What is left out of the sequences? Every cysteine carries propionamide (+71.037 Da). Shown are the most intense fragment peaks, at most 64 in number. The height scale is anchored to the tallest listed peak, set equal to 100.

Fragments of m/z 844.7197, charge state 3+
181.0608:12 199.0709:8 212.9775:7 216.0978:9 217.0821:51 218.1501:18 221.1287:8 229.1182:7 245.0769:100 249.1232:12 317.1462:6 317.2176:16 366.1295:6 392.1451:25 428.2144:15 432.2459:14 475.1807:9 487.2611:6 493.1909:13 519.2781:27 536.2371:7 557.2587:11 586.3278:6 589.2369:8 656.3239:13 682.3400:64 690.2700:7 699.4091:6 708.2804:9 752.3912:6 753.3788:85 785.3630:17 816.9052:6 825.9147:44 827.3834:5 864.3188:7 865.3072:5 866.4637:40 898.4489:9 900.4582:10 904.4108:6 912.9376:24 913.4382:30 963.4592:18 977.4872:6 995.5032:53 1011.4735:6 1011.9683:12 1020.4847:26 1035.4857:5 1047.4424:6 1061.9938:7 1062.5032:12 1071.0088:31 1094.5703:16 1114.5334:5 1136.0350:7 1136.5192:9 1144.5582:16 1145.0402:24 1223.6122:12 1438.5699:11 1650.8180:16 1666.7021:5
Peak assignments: y2 +AK at 218.1501, y3 +V at 317.2176, y4 +D at 432.2459, y5 +S at 519.2781, y6 +Y at 682.3400, y7 +A at 753.3788, y8 +I at 866.4637, y9 +E at 995.5032, y10 +V at 1094.5703, y11 +E at 1223.6122, y15 at 1650.8180, y15^2+ at 825.9147, y16^2+ +C at 912.9376, y17^2+ +T at 963.4592, y18^2+ +N at 1020.4847, y19^2+ +T at 1071.0088, b2 +DE at 245.0769, b3 +F at 392.1451, b4 +T at 493.1909, b6 +NT at 708.2804, b12 at 1438.5699, b14 +VE at 1666.7021, y9-H2O at 977.4872, y15-H2O^2+ at 816.9052, y18-H2O^2+ at 1011.4735, y18-NH3^2+ at 1011.9683, y19-H2O^2+ at 1061.9938, y19-NH3^2+ at 1062.5032, y20-NH3^2+ at 1136.0350, b4-H2O at 475.1807, b6-H2O at 690.2700, b7-H2O at 864.3188, b7-NH3 at 865.3072, a2 at 217.0821, int(TN) at 216.0978, int(FT-CO) at 221.1287, int(EV) at 229.1182, int(FT) at 249.1232, int(TNT) at 317.1462, int(YSD) at 366.1295, int(PSDK) at 428.2144, int(PSDKE) at 557.2587, int(PSDKEV) at 656.3239, y16^2+ M+1 at 913.4382
Sequence: DEFTNTCPSDKEVEIAYSDVAK - 0.99
Formula: C108H166N26O42S | Calculated mass: 2531.1374 Da | Precursor error: -0.0 ppm | Cleavages seen: 16 of 21 | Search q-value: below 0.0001 | Protein: Chloride intracellular channel protein 4 (CLIC4, Q9XSA7) | Position in protein: 228-249 | Observed mass: 2531.137 Da | Order not fixed by the main ion series: D1-E2, P8-K11, A21-K22

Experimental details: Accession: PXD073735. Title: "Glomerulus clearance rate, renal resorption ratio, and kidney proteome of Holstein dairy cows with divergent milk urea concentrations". Species: Bos taurus. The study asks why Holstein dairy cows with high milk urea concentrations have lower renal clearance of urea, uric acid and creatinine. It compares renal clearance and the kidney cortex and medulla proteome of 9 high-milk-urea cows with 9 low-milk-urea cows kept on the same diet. Enzyme: trypsin. The peptides were measured on Q Exactive HF.